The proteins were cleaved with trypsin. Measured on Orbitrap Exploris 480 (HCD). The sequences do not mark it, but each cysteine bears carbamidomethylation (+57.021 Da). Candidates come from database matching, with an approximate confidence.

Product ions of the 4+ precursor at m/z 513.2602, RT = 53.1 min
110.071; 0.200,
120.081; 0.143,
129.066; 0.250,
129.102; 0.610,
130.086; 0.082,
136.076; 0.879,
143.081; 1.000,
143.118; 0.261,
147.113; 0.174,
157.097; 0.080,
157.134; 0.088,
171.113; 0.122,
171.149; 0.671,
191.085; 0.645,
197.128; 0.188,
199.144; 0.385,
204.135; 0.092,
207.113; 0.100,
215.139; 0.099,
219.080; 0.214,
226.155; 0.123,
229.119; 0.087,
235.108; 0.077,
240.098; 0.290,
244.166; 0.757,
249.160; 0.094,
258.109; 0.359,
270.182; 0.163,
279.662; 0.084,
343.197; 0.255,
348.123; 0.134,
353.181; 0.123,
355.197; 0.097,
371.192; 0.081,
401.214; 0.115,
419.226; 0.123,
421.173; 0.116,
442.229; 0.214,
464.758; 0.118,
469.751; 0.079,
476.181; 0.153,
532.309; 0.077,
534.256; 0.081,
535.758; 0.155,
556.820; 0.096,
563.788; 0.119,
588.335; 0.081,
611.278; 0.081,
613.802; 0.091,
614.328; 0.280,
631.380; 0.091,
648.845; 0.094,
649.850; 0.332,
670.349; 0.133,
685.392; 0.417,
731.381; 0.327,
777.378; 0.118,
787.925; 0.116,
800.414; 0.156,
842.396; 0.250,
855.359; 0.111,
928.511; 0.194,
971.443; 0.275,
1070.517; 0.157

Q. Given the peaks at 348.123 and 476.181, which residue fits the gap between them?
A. The separation is 128.058, consistent with glutamine (Q) at residue mass 128.059.

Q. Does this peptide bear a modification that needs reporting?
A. Nope.

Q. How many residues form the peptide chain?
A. Its length is 18 residues.

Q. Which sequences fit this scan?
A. {"SMEQIYADAIKDPSKEPK": "99%"}

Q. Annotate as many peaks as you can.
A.
- y1-H2O, 129.102
- y1-NH3, 130.086
- imm(Y), 136.076
- y1, 147.113
- a2, 191.085
- int(YA-CO), 207.113
- b2, 219.080
- y2-H2O, 226.155
- int(YA), 235.108
- int(EQ-H2O), 240.098
- y2, 244.166
- int(EQ), 258.109
- y6 2+, 343.197
- b3, 348.123
- int(EQI-H2O), 353.181
- y3-H2O, 355.197
- int(EQI), 371.192
- int(YADA), 421.173
- int(PSKE), 442.229
- y8 2+, 464.758
- b4, 476.181
- int(EQIY), 534.256
- y10 2+, 556.820
- y5, 588.335
- y11 2+, 614.328
- y12 2+, 649.850
- y6, 685.392
- y13 2+, 731.381
- y14 2+, 787.925
- y7, 800.414
- y8, 928.511
Further peaks fit a co-eluting peptide: VVIGVVEGDTHDIGK [z=3] - b2 199.144, y2 204.135, y6 670.349, y8 842.396, y9 971.443, y10 1070.517